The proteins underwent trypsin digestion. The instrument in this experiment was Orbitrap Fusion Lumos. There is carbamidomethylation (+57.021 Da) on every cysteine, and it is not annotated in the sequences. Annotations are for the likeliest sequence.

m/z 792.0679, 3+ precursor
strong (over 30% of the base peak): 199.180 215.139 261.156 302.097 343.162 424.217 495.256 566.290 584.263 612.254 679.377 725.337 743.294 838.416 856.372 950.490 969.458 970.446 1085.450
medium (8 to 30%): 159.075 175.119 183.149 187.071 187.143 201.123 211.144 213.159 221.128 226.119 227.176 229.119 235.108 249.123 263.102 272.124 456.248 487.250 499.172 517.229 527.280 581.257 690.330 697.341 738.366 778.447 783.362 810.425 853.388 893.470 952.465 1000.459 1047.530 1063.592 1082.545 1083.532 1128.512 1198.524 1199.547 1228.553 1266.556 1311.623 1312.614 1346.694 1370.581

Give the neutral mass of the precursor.
That works out to 2373.182 Da: (m/z − 1.00728) × 3.

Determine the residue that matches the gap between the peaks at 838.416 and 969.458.
Gap: 131.042 | Match: methionine (M) | Residue mass: 131.040

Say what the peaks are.
y(9) 950.490
a(2) 199.180
b(7) 838.416
y(5) 566.290
y(3) 424.217
b(8) 969.458
y(6) 679.377
b(6) 725.337
y(4) 495.256
y(2) 261.156
internal IND 343.162
a(6) 697.341
b(2) 227.176
b(11) 1311.623
internal SNCH 499.172
a(7) 810.425
y(7) 778.447
y(8) 893.470
internal GN[Deamidated]V 272.124
y(10) 1063.592
b(9) 1082.545
internal INDL 456.248

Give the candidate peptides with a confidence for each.
1. LLSNCHLMINDLGN[Deamidated]VIAAYNK - 0.99

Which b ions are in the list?
b2, b6, b7, b8, b9 and b11.

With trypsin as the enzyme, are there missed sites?
No missed cleavages.

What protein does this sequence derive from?
Nitrilase and fragile histidine triad fusion protein NitFhit (g.22834, A0A1B6F7C5, Cuerna arida), residues 131 to 151.